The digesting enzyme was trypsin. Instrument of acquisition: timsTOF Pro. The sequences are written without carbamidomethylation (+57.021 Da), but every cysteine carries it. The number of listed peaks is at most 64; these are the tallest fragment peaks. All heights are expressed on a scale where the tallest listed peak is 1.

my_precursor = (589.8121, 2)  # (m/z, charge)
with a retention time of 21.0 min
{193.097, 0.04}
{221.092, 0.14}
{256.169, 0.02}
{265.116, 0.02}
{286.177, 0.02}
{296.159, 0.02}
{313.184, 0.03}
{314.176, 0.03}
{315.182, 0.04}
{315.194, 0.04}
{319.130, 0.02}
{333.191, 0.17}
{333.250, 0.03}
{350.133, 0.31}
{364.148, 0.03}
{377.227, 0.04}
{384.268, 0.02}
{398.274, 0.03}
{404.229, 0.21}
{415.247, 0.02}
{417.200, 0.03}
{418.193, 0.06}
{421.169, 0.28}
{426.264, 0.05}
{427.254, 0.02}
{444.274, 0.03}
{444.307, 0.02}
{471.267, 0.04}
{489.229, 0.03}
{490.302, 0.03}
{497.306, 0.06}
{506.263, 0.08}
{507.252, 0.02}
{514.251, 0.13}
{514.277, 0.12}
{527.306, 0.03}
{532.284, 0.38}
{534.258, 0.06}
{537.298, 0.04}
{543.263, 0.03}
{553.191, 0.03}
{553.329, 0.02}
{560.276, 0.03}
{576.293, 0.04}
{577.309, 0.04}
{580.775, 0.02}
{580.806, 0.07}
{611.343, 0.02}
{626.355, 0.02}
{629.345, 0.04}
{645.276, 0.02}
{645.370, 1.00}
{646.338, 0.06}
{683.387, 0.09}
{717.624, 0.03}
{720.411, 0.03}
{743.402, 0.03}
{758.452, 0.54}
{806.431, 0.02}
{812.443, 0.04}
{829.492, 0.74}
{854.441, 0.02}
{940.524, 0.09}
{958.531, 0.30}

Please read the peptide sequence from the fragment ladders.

A neutral mass of 1177.610 Da follows from the precursor at m/z 589.8121 with charge 2+.

y fragments, read from the C-terminus, starting with one water and one proton (19.018):
y2 333.191: +314.173 = a gap that fits K + W (order open)
y3 404.229: +71.038 = A
y4 532.284: +128.055 = Q
y5 645.370: +113.086 = L/I
y6 758.452: +113.082 = L/I
y7 829.492: +71.040 = A
y8 958.531: +129.039 = E
Subtracting the last y ion from MH+: 220.09 = a gap that fits G + Y (order open)

b ladder from the N-terminus, baseline proton = 1.007:
b2 221.092: +220.085 = a gap that fits G + Y (order open)
b3 350.133: +129.041 = E
b4 421.169: +71.036 = A
b5 534.258: +113.089 = L/I

Reading, N- to C-terminus: <gap 220.085>EALLQA<gap 314.173> (unresolved stretches are given as masses). Read L as L or I.

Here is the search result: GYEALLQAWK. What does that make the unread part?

GY accounts for the 220.085 gap (calc. 220.085).
WK accounts for the 314.173 gap (calc. 314.174).
Whole peptide: calculated 1177.613 Da, measured 1177.610.

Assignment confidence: 99%
Peak annotations:
193.097,a2
221.092,b2
313.184,int. LQA
315.182,y2-H2O
333.191,y2
350.133,b3
364.148,int. YEA
404.229,y3
415.247,y7++
421.169,b4
427.254,int. EALL
514.277,y4-H2O
532.284,y4
534.258,b5
580.806,parent-H2O++
645.370,y5
758.452,y6
829.492,y7
940.524,y8-H2O
958.531,y8